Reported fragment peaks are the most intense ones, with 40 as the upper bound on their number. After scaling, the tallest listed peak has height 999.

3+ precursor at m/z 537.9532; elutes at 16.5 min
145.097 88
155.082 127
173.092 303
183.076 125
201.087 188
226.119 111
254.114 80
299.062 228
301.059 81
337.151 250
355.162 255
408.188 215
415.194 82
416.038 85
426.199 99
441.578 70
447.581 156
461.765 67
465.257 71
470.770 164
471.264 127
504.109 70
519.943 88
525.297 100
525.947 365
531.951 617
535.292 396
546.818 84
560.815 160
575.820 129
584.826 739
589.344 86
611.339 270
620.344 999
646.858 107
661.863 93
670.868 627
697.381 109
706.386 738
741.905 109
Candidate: EAATAVEARKAVTGHT
Assignment confidence: 99%
Chemical formula: C67H114N22O24
Calculated monoisotopic mass: 1610.8376 Da
Matched intensity: 72%
Cleavages seen: 8 of 15
Neutral mass: 1610.838 Da
Interpreted peaks:
mz,ion
415.194,y4
470.770,y9²⁺
535.292,y10²⁺ +E
584.826,y11²⁺ +V
620.344,y12²⁺ +A
670.868,y13²⁺ +T
447.581,y13³⁺
706.386,y14²⁺ +A
741.905,y15²⁺ +A
201.087,b2 +EA
461.765,y9-H2O²⁺
575.820,y11-H2O²⁺
611.339,y12-H2O²⁺
661.863,y13-H2O²⁺
697.381,y14-H2O²⁺
183.076,b2-H2O
254.114,b3-H2O
355.162,b4-H2O
426.199,b5-H2O
173.092,a2
531.951,precursor-H2O³⁺

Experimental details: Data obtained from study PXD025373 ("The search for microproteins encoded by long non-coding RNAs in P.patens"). Source species: Physcomitrium patens. Endogenous peptide extraction as described previously; LC-MS/MS on a Q Exactive HF. Recorded for this sample: material: gametophore; extract: endogenous peptides. Undigested sample; no protease applied. Tandem mass spectra were obtained on Q Exactive HF by means of HCD fragmentation.